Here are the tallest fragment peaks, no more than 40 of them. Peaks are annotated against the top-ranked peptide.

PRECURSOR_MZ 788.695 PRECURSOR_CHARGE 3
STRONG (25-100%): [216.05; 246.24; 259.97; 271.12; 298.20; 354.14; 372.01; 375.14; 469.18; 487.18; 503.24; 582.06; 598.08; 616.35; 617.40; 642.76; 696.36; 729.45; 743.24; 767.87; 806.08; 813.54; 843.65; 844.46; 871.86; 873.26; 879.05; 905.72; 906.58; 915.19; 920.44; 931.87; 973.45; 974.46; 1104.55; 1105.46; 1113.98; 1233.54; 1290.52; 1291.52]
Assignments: 246.24 (y2 +AR) | 375.14 (y3 +E) | 503.24 (y4 +Q) | 616.35 (y5 +L) | 729.45 (y6 +I) | 844.46 (y7 +D) | 973.45 (y8 +E) | 1104.55 (y9 +M) | 1233.54 (y10 +E) | 1290.52 (y11 +G) | 271.12 (b2 +[Formyl]-LE) | 487.18 (b4 +TD) | 696.36 (b12 2+) | 931.87 (b16 2+) | 354.14 (b3-H2O) | 469.18 (b4-H2O) | 974.46 (y8 M+1) | 1105.46 (y9 M+1) | 1291.52 (y11 M+1)
Top candidate: [Formyl]-LETDISQMQGEMEDILQEAR, strong, 90%
Calculated monoisotopic mass: 2363.0621 Da
Intensity explained: 60%
Bond coverage: 12 of 19
Protein's organism: Homo sapiens
Precursor neutral mass: 2363.063 Da
Residues whose order the peaks leave open: L1-E2, T3-D4, I5-Q9, A19-R20

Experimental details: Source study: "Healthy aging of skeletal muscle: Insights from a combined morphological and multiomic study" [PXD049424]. Organism(s): Homo sapiens. Sample conditions: material: skeletal muscle biopsy; clinical group: healthy (no neuromuscular disorder); extract: whole tissue protein lysate, tryptic digest. Proteins were digested with trypsin. Recorded with HCD fragmentation (instrument: Orbitrap Fusion Lumos). The fragment scans are low resolution (about ±0.5 m/z).